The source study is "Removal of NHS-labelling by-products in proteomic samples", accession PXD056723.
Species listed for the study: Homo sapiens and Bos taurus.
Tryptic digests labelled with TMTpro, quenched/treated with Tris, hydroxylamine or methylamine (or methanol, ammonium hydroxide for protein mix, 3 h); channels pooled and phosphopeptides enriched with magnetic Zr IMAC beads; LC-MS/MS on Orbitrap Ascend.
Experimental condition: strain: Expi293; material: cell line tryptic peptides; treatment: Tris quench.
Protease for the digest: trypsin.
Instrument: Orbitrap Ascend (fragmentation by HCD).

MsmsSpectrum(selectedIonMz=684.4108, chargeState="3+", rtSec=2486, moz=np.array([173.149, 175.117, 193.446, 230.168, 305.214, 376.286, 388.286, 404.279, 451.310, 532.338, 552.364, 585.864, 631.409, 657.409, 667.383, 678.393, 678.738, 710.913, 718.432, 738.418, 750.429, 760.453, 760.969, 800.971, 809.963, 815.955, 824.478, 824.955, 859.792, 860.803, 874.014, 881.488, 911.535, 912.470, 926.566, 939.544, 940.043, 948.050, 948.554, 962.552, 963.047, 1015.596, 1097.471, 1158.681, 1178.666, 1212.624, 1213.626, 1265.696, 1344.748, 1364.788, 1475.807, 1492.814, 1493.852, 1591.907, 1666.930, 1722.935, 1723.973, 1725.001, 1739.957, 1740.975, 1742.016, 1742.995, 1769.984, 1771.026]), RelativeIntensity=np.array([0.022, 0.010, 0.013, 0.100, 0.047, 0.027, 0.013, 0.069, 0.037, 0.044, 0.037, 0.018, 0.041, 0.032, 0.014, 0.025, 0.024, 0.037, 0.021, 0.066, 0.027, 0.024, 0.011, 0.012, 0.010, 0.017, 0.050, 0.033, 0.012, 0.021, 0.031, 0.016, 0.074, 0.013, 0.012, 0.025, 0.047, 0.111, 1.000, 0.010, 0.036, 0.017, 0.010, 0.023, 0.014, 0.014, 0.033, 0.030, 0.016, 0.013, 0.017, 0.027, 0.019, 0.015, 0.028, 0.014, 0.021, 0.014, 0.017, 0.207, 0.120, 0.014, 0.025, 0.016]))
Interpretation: (tmtpro)-VQVSYK(tmtpro)GETK(tmtpro) - high
Modified residues: a TMTpro tag on the N-terminus, a TMTpro tag on K6 and a TMTpro tag on K10; Formula: C74[13C]21H158N16[15N]6O26; Precursor mass error: -6.7 ppm; Matched intensity: 21%; Bonds covered: 8 of 9; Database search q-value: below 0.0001; Measured neutral mass: 2050.211 Da
Identified fragments: 404.279 (b(1)), 738.418 (y(4)), 824.478 (y(9)^2), 305.214 (intact tag), 532.338 (b(2)), 631.409 (b(3)), 552.364 (y(2)), 710.913 (y(7)^2), 451.310 (y(1)), 657.409 (b(6)^2), 376.286 (a(1)), 750.429 (b(8)^2), 678.738 (precursor-NH3^3), 760.453 (y(8)^2), 718.432 (b(4)), 585.864 (y(5)^2), 815.955 (y(9)-NH3^2), 881.488 (b(5)), 800.971 (b(9)^2)